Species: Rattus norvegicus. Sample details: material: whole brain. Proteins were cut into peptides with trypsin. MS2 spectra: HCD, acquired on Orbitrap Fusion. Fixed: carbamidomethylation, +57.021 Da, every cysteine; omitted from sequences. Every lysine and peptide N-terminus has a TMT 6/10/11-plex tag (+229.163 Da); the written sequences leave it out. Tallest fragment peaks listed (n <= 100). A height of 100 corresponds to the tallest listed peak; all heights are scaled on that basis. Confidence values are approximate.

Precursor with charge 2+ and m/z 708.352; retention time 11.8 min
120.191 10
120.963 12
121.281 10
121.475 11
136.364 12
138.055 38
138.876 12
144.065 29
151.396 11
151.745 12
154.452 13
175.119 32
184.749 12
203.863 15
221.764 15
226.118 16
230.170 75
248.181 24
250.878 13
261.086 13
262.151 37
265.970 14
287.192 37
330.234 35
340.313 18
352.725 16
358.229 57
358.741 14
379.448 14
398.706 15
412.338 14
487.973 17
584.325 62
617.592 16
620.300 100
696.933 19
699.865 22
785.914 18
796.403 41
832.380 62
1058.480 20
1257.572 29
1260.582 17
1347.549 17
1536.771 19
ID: GAPEPDTQESR
Confidence in the match: 99%
Runners-up: none close
Calculated mass: 1414.6891 Da | Matched intensity: 50% | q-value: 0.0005 | Protein: NAD-dependent protein deacylase sirtuin-5, mitochondrial (Sirt5, Q68FX9) | Species: Rattus norvegicus | Order not shown by the fragments: P3-E4, P5-D6, T7-E9
What each peak is: 175.119 is y1, 262.151 is y2, 620.300 is y5, 832.380 is y7, 1058.480 is y9, 287.192 is b1, 358.229 is b2, 584.325 is b4, 796.403 is b6, 330.234 is a2, 230.170 is whole tag